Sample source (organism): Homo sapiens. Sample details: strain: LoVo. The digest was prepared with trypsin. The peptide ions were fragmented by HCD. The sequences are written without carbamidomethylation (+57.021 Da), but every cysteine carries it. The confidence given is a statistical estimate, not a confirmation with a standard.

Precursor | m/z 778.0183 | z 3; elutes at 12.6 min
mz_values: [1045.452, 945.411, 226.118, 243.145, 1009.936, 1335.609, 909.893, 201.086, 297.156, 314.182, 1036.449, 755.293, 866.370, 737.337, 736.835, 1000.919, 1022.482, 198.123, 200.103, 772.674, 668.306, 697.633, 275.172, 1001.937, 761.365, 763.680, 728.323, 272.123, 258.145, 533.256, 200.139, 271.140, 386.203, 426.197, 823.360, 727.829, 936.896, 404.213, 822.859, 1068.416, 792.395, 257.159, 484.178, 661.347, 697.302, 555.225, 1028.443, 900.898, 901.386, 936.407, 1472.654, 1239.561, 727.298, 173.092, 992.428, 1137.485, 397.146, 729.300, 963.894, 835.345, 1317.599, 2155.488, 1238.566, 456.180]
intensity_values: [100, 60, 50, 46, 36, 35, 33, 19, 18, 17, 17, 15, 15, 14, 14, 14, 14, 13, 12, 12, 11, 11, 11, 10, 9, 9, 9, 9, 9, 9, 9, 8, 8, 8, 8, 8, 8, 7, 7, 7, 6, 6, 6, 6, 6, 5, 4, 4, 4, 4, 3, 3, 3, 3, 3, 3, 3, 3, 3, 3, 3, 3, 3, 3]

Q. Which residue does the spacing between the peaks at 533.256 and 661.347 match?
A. The step is 128.091; lysine (K) has residue mass 128.095 and matches it.

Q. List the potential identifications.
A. [Carbamyl]-AKAEASSGDHPTDTEMKEEQK (strong)

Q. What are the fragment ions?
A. 173.092 int. AE-CO, 200.139 int. KA, 201.086 int. AE, 226.118 b_2-NH3, 243.145 b_2, 257.159 y_2-H2O, 258.145 y_2-NH3, 272.123 int. AEA, 275.172 y_2, 297.156 b_3-NH3, 314.182 b_3, 386.203 y_3-H2O, 397.146 int. SGDH, 404.213 y_3, 426.197 b_4-NH3, 533.256 y_4, 661.347 y_5, 668.306 y_11++, 697.302 b_14-H2O++, 727.829 y_12-H2O++, 728.323 b_8-NH3, 736.835 y_12++, 737.337 y_12++ isotope, 792.395 y_6, 822.859 y_14++, 823.360 y_14++ isotope, 866.370 y_15++, 900.898 y_16-H2O++, 901.386 y_16-NH3++, 909.893 y_16++, 936.407 y_17-H2O++, 936.896 y_17-NH3++, 945.411 y_17++, 1000.919 y_18-H2O++, 1009.936 y_18++, 1022.482 y_8, 1036.449 y_19-H2O++, 1045.452 y_19++, 1238.566 y_10, 1239.561 y_10 isotope, 1317.599 y_11-H2O, 1335.609 y_11, 1472.654 y_12

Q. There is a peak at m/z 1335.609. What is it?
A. m/z 1335.609 is labelled y_11, which refers to the last 11 residues (PTDTEMKEEQK), charge 1+.

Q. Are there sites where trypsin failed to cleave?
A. 2 found, after K2 and K17.